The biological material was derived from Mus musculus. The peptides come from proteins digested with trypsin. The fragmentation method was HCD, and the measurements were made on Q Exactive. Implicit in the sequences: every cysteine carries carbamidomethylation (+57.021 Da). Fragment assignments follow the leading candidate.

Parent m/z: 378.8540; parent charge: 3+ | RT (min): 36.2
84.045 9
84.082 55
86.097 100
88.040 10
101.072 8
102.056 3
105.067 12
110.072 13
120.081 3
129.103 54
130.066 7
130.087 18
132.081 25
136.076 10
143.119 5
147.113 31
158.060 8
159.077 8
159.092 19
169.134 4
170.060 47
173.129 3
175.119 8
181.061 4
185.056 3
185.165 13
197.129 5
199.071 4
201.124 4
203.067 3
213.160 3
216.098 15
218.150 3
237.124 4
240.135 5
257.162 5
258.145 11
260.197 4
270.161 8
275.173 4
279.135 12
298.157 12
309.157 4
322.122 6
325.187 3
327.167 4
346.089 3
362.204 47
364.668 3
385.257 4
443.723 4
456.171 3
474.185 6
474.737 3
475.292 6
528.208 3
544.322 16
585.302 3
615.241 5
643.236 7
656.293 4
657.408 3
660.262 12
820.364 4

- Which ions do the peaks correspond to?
  147.113 [y1], 275.173 [y2], 362.204 [y3], 475.292 [y4], 820.364 [y7], 474.737 [y8(2+)], 660.262 [b5], 129.103 [y1-18], 130.087 [y1-17], 257.162 [y2-18], 258.145 [y2-17], 298.157 [b2-17], 528.208 [b4-17], 643.236 [b5-17], 322.122 [b5-17(2+)], 346.089 [internal DDD], 474.185 [internal KDDD], 84.045 [imm Q-17], 84.082 [imm K-17], 86.097 [imm L/I], 88.040 [imm D], 101.072 [imm Q], 159.092 [imm W]

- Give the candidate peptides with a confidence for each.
  WKDDDISQK (prob. 99%)

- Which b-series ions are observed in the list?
  b5.

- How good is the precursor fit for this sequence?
  +4.3 ppm, based on a calculated m/z of 378.8524.

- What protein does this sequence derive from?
  Holocytochrome c-type synthase (Hccs, P53702), residues 141 to 149.

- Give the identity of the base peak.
  Identity of m/z 86.097: imm L/I - the immonium ion of leucine or isoleucine.